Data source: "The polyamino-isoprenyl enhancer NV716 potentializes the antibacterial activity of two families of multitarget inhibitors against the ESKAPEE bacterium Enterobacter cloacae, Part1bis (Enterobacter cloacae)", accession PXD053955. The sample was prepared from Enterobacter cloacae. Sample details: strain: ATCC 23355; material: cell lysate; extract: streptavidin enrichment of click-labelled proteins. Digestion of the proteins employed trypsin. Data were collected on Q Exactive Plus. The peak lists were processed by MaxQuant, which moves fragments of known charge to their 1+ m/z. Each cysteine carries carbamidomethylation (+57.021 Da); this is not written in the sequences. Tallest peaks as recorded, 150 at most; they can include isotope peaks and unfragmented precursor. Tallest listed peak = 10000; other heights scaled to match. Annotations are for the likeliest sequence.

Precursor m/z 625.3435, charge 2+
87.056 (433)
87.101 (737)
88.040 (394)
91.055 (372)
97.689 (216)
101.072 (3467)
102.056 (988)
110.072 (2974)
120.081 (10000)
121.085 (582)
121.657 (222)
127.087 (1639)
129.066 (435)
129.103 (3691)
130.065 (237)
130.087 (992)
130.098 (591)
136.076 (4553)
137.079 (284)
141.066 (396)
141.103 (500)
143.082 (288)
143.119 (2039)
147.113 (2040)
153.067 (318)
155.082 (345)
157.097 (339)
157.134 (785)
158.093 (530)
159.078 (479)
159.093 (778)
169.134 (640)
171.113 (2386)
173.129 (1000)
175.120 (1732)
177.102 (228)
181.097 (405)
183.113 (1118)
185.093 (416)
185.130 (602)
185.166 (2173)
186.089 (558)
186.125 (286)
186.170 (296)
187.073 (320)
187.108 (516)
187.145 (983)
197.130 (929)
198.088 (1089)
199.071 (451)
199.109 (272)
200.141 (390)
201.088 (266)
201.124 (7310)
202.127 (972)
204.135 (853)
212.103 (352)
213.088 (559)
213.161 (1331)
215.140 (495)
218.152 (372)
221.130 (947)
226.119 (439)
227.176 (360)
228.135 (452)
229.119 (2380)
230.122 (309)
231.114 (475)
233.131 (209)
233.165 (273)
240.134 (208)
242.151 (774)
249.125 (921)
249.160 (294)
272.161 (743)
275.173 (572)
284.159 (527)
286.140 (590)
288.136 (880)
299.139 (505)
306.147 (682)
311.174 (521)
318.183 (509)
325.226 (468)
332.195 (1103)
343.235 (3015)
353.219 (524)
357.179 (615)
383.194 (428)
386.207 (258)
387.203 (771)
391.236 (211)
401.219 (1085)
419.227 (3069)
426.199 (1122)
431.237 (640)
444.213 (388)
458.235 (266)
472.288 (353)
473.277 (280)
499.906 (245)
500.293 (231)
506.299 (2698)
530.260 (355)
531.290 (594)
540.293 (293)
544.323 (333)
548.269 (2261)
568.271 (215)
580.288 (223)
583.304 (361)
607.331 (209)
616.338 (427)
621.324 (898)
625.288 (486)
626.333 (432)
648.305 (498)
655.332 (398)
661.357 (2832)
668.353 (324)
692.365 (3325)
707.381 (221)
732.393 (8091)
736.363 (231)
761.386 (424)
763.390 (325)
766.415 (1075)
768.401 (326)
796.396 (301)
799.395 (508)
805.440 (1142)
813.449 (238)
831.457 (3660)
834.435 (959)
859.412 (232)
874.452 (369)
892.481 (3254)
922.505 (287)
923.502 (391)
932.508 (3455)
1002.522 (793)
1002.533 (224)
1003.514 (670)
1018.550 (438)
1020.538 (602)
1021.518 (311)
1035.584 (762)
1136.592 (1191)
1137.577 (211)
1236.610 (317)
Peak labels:
| m/z | ion |
|---|---|
| 147.113 | y1 +K |
| 204.135 | y2 +G |
| 275.173 | y3 +A |
| 332.195 | y4 +G |
| 548.269 | y6 +ES |
| 661.357 | y7 +I |
| 732.393 | y8 +A |
| 932.508 | y10 +TV |
| 540.293 | y11^2 +F |
| 1136.592 | y12 +G |
| 171.113 | b2 +LG |
| 318.183 | b3 +F |
| 419.227 | b4 +T |
| 831.457 | b8 |
| 129.103 | y1-H2O |
| 130.087 | y1-NH3 |
| 186.125 | y2-H2O |
| 187.108 | y2-NH3 |
| 530.260 | y6-H2O |
| 531.290 | y11-H2O^2 |
| 401.219 | b4-H2O |
| 500.293 | b5-H2O |
| 813.449 | b8-H2O |
| 143.119 | a2 |
| 391.236 | a4 |
| 616.338 | prec-H2O^2 |
| 186.089 | int. GAG |
| 272.161 | int. TVA |
| 288.136 | int. GFT-H2O |
| 306.147 | int. GFT |
| 102.056 | immonium E |
| 120.081 | immonium F |
| 121.085 | immonium F M+1 |
Proposed sequence: LGFTVAIESGAGK
Estimated confidence: 0.99
Alternatives: nothing close
Formula: C56H92N14O18
Theoretical neutral mass: 1248.6714 Da
Precursor error: +0.8 ppm
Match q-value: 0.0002
Observed mass: 1248.672 Da
Stretches of unproven order: none